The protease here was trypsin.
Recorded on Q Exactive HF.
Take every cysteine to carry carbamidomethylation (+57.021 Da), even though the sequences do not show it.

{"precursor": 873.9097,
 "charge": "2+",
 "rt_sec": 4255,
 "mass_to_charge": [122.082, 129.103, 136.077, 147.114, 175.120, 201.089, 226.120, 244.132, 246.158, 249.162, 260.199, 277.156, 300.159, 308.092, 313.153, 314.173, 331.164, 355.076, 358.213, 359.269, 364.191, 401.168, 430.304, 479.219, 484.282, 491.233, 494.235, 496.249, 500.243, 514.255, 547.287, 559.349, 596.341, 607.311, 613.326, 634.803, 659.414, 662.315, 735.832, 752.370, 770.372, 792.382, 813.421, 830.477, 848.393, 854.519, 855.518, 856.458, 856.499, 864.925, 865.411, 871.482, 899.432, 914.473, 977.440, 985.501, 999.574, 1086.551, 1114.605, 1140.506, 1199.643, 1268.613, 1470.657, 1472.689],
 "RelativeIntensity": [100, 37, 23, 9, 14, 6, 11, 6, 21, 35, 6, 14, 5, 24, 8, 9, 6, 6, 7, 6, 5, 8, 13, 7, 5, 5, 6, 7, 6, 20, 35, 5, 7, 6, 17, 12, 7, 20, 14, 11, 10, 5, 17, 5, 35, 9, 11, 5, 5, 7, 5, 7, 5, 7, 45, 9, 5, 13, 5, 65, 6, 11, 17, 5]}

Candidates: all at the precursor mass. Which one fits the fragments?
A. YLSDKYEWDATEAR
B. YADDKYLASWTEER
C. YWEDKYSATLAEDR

YLSDKYEWDATEAR, choice A.

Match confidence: confident, 99%
Identified fragments:
- 1140.506: y9
- 977.440: y8
- 848.393: y7
- 547.287: y5
- 249.162: a2
- 136.077: imm. Y
- 246.158: y2
- 662.315: y6
- 1470.657: y12
- 277.156: b2
- 175.120: y1
- 735.832: y12++
- 634.803: y10++
- 752.370: b6-H2O
- 1268.613: y10
- 770.372: b6
- 313.153: int SDK-H2O
- 479.219: b4
- 607.311: b5
- 244.132: int DK
- 331.164: int SDK
- 201.089: int EA
- 792.382: y13++
- 364.191: b3
- 899.432: b7